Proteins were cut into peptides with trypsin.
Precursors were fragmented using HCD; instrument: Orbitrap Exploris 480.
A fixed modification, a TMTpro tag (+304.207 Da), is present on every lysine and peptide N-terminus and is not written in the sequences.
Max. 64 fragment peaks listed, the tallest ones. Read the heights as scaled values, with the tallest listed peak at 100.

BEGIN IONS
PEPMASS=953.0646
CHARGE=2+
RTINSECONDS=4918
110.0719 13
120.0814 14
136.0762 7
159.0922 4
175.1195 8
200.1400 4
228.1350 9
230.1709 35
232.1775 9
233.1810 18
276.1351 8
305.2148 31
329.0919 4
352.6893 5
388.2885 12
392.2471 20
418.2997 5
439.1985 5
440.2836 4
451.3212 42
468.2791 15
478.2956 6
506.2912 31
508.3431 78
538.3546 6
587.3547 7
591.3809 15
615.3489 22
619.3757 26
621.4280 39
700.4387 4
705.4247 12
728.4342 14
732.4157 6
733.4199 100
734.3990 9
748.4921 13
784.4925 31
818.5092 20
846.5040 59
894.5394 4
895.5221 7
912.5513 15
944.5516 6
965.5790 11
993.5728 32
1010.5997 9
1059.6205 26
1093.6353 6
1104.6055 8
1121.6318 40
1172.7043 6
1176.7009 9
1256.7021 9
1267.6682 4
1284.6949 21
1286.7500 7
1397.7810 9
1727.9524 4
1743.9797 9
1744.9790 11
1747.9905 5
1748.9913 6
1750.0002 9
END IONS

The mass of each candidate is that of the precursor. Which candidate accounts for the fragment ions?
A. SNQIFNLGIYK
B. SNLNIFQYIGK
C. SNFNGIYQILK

Answer B: SNLNIFQYIGK. The matched b and y ions number 5 for A, 17 for B and 3 for C.

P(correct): 99%
Annotated peaks: imm(F) = 120.0814; imm(Y) = 136.0762; internal NL-CO = 200.1400; internal NL = 228.1350; internal FQ = 276.1351; intact tag = 305.2148; b1 = 392.2471; internal FQY = 439.1985; y1 = 451.3212; a2 = 478.2956; b2 = 506.2912; y2 = 508.3431; a3 = 591.3809; b3 = 619.3757; y3 = 621.4280; a4 = 705.4247; b4 = 733.4199; y4 = 784.4925; a5 = 818.5092; b5 = 846.5040; y5-NH3 = 895.5221; y5 = 912.5513; p-NH3++ = 944.5516; a6 = 965.5790; b6 = 993.5728; y6 = 1059.6205; a7 = 1093.6353; b7-NH3 = 1104.6055; b7 = 1121.6318; y7 = 1172.7043; a8 = 1256.7021; b8-NH3 = 1267.6682; b8 = 1284.6949; y8 = 1286.7500; b9 = 1397.7810